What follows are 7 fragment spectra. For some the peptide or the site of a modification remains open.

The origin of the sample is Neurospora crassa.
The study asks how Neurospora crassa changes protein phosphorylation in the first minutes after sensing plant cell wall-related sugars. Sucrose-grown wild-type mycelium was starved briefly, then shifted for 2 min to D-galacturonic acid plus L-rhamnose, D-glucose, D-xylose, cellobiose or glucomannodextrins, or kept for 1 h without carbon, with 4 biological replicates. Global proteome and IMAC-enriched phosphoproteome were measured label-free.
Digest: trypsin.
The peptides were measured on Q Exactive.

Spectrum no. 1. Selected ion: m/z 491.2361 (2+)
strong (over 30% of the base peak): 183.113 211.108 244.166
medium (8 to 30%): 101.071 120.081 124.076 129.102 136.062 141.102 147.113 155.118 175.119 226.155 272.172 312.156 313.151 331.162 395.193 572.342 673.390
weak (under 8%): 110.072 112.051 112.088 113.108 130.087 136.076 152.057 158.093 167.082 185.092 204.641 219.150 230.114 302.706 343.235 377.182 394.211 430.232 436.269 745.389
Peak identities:
ion	m/z
y1	147.113
y2	244.166
y3	343.235
y5	572.342
y6	673.390
y1-H2O	129.102
y1-NH3	130.087
y2-H2O	226.155
b2-H3PO4	211.108
b3-H3PO4	312.156
internal TTQ-H2O	313.151
internal TTQ	331.162
internal VTTQ	430.232
Imm-Q	101.071
Proposed peptides:
- [+42.0106]-S[+79.9663]VTTQVPK (0.98)
Bonds covered: 5 of 7 | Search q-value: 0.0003 | Species: Neurospora crassa | Order not fixed by the main ion series: S1-V2, T4-Q5

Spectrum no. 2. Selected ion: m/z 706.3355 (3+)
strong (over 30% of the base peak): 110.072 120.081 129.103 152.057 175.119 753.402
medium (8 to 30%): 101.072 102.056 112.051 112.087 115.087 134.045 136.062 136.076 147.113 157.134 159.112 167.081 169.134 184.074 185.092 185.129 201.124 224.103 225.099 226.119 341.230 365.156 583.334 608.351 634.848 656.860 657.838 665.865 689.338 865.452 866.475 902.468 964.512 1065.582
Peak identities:
ion	m/z
y1	175.119
y6	753.402
y9	1065.582
b2	225.099
b4-H3PO4	365.156
b7-H3PO4	689.338
Imm-Q	101.072
Imm-H	110.072
Imm-R-NH3	112.087
Proposed peptides:
- HSAS[+79.9663]PQVHQAQLPQQPQR (0.85)
Bonds covered: 4 of 17 | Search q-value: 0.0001 | Species: Neurospora crassa | Order not fixed by the main ion series: H1-S2, A3-Q9, A10-L12, P13-Q17

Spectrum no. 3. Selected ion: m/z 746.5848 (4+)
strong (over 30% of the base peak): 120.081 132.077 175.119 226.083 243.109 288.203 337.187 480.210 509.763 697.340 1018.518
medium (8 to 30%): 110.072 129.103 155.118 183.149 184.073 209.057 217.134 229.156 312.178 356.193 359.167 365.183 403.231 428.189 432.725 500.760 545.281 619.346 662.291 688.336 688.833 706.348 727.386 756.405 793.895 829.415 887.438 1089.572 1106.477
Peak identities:
ion	m/z
y1	175.119
y7	727.386
y8²⁺	432.725
y10	1018.518
y10²⁺	509.763
y11²⁺	545.281
b2	243.109
b3	356.193
y10-H2O²⁺	500.760
b2-NH3	226.083
Imm-H	110.072
Imm-F	120.081
Proposed peptides:
- NQIPTDGHAT[+79.9663]PTGS[+79.9663]PFIAPGHGHGTVTR (0.55)
- NQIPT[+79.9663]DGHATPTGS[+79.9663]PFIAPGHGHGTVTR (0.10)
- NQIPTDGHATPT[+79.9663]GS[+79.9663]PFIAPGHGHGTVTR (0.10)
- NQIPTDGHAT[+79.9663]PT[+79.9663]GSPFIAPGHGHGTVTR (0.05)

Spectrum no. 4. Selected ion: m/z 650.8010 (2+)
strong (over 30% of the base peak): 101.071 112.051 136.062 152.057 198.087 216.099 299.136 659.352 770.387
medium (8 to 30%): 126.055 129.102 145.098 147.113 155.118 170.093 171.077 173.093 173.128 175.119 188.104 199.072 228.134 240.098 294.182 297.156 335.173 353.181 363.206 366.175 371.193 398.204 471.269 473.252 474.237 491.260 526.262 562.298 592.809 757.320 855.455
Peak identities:
ion	m/z
y1	147.113
y2	294.182
y6	757.320
b2	216.099
y1-H2O	129.102
y3-H3PO4	363.206
y4-H3PO4	491.260
y5-H3PO4	562.298
y6-H3PO4	659.352
b2-H2O	198.087
b2-NH3	199.072
b3-H2O	299.136
b4-H2O	398.204
b5-H2O	526.262
a1	101.071
a2	188.104
internal VQ	228.134
internal QPA	297.156
Proposed peptides:
- QSTVQPAQS[+79.9663]FK (0.99)
Bonds covered: 4 of 10 | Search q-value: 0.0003 | Species: Neurospora crassa | Order not fixed by the main ion series: Q1-S2, T3-Q5, P6-S9

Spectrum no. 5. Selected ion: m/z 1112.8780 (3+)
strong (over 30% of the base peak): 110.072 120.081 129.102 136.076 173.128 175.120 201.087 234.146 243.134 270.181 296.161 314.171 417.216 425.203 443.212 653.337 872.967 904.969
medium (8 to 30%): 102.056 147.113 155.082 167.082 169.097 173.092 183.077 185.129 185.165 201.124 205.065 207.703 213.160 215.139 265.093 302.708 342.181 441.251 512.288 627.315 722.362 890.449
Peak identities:
ion	m/z
y1	147.113
y7	653.337
b2	201.087
b3	314.171
b4	443.212
y1-H2O	129.102
y8-H3PO4	722.362
y10-H3PO4	890.449
b2-H2O	183.077
b3-H2O	296.161
b4-H2O	425.203
a1	102.056
a2	173.092
internal PG	155.082
internal PA	169.097
internal SI-CO	173.128
internal AL	185.129
internal SI	201.124
internal IT	215.139
internal LE	243.134
Imm-H	110.072
Imm-F	120.081
Proposed peptides:
- EALEIADASALLLHPNQFSITNPAS[+79.9663]PGGTHGK (0.60)

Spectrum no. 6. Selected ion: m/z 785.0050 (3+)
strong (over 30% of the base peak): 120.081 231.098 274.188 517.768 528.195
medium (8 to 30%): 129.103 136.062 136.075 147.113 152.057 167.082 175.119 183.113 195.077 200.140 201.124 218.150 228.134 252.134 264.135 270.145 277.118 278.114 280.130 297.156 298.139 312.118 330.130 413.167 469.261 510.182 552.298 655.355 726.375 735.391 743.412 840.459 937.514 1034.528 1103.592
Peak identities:
ion	m/z
y1	175.119
y2	274.188
y6	743.412
y7	840.459
y8	937.514
y8²⁺	469.261
b3	298.139
b4	413.167
b5	528.195
y6-NH3	726.375
y10-H3PO4	1103.592
y10-H3PO4²⁺	552.298
b3-H2O	280.130
b5-H2O	510.182
a3	270.145
internal FE	277.118
internal GYG	278.114
internal VDD	330.130
Imm-F	120.081
Imm-Y	136.075
Proposed peptides:
- [-17.0265]-QSVDDFEGYGAPS[+79.9663]PPPKEDVR (0.90)
Bonds covered: 8 of 20 | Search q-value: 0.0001 | Species: Neurospora crassa | Order not fixed by the main ion series: Q1-V3, F6-S13, P16-D19

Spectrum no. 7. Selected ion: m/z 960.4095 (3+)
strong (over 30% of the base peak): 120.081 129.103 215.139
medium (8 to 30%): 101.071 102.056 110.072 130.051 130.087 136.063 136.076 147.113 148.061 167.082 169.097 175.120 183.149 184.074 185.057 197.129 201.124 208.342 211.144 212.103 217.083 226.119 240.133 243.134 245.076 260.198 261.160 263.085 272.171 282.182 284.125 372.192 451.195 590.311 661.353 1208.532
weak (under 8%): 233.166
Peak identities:
ion	m/z
y1	147.113
y2	260.198
y5	590.311
y6	661.353
y11	1208.532
b2	243.134
y1-H2O	129.103
y1-NH3	130.087
b3-H2O	372.192
a1	102.056
a2	215.139
internal DT	217.083
internal LF-CO	233.166
internal DE	245.076
internal LF	261.160
Imm-F	120.081
Proposed peptides:
- ELFADDEEDTLS[+79.9663]LLDDSTEASNEIK (0.55)
- ELFADDEEDT[+79.9663]LSLLDDSTEASNEIK (0.25)
Species: Neurospora crassa